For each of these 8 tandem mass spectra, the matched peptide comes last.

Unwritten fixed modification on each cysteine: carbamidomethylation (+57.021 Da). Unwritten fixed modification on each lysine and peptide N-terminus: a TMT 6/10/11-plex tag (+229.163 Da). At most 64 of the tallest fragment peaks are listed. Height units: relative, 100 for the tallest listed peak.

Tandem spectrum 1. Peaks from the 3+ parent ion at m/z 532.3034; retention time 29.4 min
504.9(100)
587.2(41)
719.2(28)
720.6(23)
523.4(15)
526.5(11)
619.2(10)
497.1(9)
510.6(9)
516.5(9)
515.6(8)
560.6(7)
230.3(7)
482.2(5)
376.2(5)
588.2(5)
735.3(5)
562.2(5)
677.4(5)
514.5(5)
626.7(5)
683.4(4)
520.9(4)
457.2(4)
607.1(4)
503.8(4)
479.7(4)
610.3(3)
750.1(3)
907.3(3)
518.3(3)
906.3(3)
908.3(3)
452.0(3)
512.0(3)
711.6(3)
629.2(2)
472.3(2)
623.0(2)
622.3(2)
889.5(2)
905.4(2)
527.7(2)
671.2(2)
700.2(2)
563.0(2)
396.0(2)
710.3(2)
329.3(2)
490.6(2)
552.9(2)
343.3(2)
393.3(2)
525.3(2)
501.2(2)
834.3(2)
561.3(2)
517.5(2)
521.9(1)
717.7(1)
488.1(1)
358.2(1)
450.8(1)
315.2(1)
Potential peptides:
1. LEDYQANRK, high
Calculated mass: 1593.8881 Da
Cleavages seen: 3 of 8
Organism: Mus musculus
Matched peaks:
m/z 472.3: b2
m/z 504.9: y6++
m/z 523.4: b7-H2O++
m/z 526.5: precursor-H2O+++
m/z 587.2: b3
m/z 588.2: b3 13C
m/z 610.3: b8++

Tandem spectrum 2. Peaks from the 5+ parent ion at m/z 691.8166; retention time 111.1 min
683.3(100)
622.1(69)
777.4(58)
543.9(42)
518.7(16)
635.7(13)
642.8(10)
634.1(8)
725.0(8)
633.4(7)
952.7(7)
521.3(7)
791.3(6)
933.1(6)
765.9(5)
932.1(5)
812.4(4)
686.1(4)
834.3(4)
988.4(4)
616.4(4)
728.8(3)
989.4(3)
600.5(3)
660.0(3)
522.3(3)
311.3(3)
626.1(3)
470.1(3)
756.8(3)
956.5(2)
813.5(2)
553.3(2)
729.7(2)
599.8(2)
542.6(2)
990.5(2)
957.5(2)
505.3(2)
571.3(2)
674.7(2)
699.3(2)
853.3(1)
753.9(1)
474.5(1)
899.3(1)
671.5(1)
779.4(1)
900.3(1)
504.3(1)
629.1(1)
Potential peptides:
1. NLLEISGPETVPLPNVPSVALPSKPAK, fairly high
Calculated mass: 3454.0419 Da
Cleavages seen: 6 of 26
Organism: Mus musculus
Matched peaks:
m/z 553.3: b3-NH3
m/z 622.1: y14+++
m/z 635.7: y8++
m/z 642.8: b10++
m/z 777.4: y11++
m/z 812.4: b5
m/z 813.5: b5 13C
m/z 932.1: y14++
m/z 956.5: b7
m/z 957.5: b7 13C

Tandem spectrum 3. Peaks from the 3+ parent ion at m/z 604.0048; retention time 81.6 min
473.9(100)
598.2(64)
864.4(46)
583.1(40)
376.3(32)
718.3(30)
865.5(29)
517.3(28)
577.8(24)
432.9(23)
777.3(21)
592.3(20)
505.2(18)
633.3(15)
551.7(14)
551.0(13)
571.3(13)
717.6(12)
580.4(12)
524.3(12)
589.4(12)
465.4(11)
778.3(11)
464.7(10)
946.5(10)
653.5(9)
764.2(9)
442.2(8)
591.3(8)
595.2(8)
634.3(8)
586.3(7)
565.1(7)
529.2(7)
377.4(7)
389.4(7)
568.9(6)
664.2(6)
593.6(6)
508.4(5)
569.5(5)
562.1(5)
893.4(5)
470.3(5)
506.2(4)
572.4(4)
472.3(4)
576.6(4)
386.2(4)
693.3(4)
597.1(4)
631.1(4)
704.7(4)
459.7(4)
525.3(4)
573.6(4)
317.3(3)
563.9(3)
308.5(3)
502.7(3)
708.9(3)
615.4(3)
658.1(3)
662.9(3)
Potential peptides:
1. YSALLSPSEQEK, high
Calculated mass: 1808.9926 Da
Cleavages seen: 6 of 11
Organism: Mus musculus
Matched peaks:
m/z 376.3: y1
m/z 377.4: y1 13C
m/z 432.9: b6++
m/z 464.7: y6-H2O++
m/z 473.9: y6++
m/z 505.2: y2
m/z 506.2: y2 13C
m/z 517.3: y7++
m/z 580.4: b9-H2O++
m/z 589.4: b9++
m/z 598.2: precursor-H2O+++
m/z 615.4: y3-H2O
m/z 633.3: y3
m/z 634.3: y3 13C
m/z 653.5: b10++
m/z 664.2: b4
m/z 718.3: b11++
m/z 777.3: b5
m/z 778.3: b5 13C
m/z 864.4: b6
m/z 865.5: b6 13C
m/z 946.5: y6

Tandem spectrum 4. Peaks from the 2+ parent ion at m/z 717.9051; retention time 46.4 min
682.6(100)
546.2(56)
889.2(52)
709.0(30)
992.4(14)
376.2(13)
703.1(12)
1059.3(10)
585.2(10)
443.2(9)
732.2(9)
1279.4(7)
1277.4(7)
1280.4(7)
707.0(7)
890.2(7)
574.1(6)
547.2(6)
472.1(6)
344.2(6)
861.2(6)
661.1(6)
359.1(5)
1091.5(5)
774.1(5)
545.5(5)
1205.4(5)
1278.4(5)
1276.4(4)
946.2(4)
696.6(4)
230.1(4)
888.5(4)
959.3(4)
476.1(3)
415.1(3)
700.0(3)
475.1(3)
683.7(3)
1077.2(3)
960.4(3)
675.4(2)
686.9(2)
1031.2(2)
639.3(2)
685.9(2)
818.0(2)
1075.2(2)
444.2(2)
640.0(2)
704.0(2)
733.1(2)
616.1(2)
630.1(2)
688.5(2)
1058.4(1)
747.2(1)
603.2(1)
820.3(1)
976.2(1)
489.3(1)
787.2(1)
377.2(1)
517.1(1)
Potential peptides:
1. NVMEADGIK, high
Calculated mass: 1433.7954 Da
Cleavages seen: 8 of 8
Matched peaks:
m/z 344.2: b1
m/z 359.1: y1-NH3
m/z 376.2: y1
m/z 377.2: y1 13C
m/z 415.1: a2
m/z 443.2: b2
m/z 444.2: b2 13C
m/z 472.1: y2-NH3
m/z 574.1: b3
m/z 661.1: y4
m/z 703.1: b4
m/z 704.0: b4 13C
m/z 709.0: precursor-H2O++
m/z 732.2: y5
m/z 733.1: y5 13C
m/z 774.1: b5
m/z 889.2: b6
m/z 890.2: b6 13C
m/z 946.2: b7
m/z 992.4: y7
m/z 1059.3: b8
m/z 1091.5: y8

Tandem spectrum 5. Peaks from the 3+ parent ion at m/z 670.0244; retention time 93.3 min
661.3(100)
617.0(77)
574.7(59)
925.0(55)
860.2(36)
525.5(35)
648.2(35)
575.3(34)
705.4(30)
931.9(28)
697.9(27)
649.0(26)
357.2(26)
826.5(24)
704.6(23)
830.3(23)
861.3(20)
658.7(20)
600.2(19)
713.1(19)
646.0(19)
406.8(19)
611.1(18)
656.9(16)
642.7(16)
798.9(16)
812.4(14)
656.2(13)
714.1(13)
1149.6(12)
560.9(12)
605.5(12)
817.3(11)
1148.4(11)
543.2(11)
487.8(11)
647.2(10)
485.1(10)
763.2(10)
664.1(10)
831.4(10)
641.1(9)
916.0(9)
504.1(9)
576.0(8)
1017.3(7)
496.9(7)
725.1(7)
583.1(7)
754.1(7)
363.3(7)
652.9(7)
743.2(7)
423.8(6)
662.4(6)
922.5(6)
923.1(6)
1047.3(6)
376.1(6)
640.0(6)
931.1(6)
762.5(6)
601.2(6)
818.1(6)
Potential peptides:
1. EIYQTQGVFLDQPLQ, fairly high
Calculated mass: 2007.0516 Da
Cleavages seen: 8 of 14
Organism: Mus musculus
Matched peaks:
m/z 357.2: y3
m/z 485.1: y4
m/z 525.5: b7++
m/z 574.7: b8++
m/z 583.1: y5-NH3
m/z 600.2: y5
m/z 601.2: y5 13C
m/z 648.2: b9++
m/z 664.1: precursor-H2O+++
m/z 705.4: b10++
m/z 713.1: y6
m/z 762.5: b11++
m/z 763.2: b4
m/z 817.3: b12-H2O++
m/z 826.5: b12++
m/z 860.2: y7
m/z 861.3: y7 13C
m/z 922.5: b14-H2O++
m/z 931.9: b14++
m/z 1148.4: b8

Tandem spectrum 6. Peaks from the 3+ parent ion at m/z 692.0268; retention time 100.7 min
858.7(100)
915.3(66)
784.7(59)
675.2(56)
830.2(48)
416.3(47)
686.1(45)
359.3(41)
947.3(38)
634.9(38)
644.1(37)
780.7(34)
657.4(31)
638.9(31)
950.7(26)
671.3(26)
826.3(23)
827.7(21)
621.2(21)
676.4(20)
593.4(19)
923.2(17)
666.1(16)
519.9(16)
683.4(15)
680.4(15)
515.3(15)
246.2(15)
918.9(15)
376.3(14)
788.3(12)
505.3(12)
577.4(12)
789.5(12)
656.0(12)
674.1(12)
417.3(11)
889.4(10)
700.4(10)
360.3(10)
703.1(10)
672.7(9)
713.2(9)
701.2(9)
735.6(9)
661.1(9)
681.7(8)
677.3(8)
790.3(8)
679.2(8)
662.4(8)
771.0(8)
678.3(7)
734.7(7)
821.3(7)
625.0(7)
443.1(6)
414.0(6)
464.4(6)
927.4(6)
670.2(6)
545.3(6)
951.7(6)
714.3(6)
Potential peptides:
1. GEEPAITEETLCVGLAR, high
Calculated mass: 2073.0615 Da
Cleavages seen: 11 of 16
Organism: Mus musculus
Matched peaks:
m/z 246.2: y2
m/z 359.3: y3
m/z 360.3: y3 13C
m/z 416.3: y4 or b2
m/z 515.3: y5
m/z 519.9: b8-H2O++
m/z 545.3: b3
m/z 593.4: b9++
m/z 625.0: y11++
m/z 634.9: b10-H2O++
m/z 644.1: b10++
m/z 657.4: y6-H2O
m/z 681.7: y12++
m/z 686.1: precursor-H2O+++
m/z 700.4: b11++
m/z 780.7: b12++
m/z 788.3: y7
m/z 830.2: y15++ or b13++
m/z 858.7: b14++
m/z 889.4: y8
m/z 915.3: b15++
m/z 927.4: b7
m/z 950.7: b16++

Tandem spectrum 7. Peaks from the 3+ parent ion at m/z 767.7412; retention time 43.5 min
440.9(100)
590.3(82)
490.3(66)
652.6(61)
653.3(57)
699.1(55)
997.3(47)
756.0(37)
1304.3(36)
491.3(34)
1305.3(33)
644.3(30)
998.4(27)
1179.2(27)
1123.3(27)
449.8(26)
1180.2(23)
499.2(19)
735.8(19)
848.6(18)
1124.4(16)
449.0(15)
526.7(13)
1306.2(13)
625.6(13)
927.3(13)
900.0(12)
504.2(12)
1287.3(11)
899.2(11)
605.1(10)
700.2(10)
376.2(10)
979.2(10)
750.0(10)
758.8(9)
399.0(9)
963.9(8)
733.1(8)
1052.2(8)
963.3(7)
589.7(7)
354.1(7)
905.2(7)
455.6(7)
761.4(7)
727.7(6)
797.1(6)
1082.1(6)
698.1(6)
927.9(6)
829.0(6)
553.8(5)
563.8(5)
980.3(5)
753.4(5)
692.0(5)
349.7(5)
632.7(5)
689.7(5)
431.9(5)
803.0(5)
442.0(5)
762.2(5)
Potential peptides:
1. THTEVTVPTSNGDQTQK, high
Calculated mass: 2300.2014 Da
Cleavages seen: 10 of 16
Organism: Mus musculus
Matched peaks:
m/z 349.7: b4++
m/z 376.2: y1
m/z 399.0: b5++
m/z 449.8: b6++
m/z 499.2: b7++
m/z 504.2: y2
m/z 553.8: y8++
m/z 605.1: y3
m/z 632.7: b10-H2O++
m/z 652.6: y10++
m/z 689.7: b11-H2O++
m/z 698.1: b4
m/z 699.1: b11++
m/z 733.1: y4
m/z 797.1: b5
m/z 848.6: b14++
m/z 899.2: b15++
m/z 905.2: y6
m/z 963.9: b16++
m/z 979.2: b7-H2O
m/z 980.3: b7-H2O 13C
m/z 997.3: b7
m/z 998.4: b7 13C
m/z 1304.3: y10
m/z 1305.3: y10 13C

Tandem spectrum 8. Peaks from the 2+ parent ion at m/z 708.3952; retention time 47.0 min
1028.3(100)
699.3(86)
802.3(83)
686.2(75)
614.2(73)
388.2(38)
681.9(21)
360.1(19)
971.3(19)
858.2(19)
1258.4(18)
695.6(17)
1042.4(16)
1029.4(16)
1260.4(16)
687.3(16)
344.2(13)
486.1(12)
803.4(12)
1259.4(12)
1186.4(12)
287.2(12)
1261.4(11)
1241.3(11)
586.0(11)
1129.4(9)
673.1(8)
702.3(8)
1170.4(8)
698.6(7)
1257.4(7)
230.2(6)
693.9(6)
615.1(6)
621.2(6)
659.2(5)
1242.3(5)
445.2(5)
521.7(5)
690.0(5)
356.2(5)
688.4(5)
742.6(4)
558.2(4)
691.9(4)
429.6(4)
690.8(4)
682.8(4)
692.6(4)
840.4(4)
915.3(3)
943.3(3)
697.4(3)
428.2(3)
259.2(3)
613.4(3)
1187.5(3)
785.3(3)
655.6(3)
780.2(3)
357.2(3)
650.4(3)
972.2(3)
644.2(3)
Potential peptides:
1. GTPEPFLAQAR, high
Calculated mass: 1414.7772 Da
Cleavages seen: 7 of 10
Organism: Mus musculus
Matched peaks:
m/z 287.2: b1
m/z 360.1: a2
m/z 388.2: b2
m/z 445.2: y4
m/z 558.2: y5
m/z 614.2: b4
m/z 615.1: b4 13C
m/z 699.3: precursor-H2O++
m/z 785.3: y7-NH3
m/z 802.3: y7
m/z 803.4: y7 13C
m/z 840.4: b6-H2O
m/z 858.2: b6
m/z 971.3: b7
m/z 972.2: b7 13C
m/z 1028.3: y9
m/z 1029.4: y9 13C
m/z 1042.4: b8
m/z 1129.4: y10
m/z 1170.4: b9

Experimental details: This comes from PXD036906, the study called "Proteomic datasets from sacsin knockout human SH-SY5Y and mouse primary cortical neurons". The specimen is from Mus musculus. Digestion protease: trypsin. Fragmentation technique: CID. MS2 resolution: low (0.5 m/z tolerance).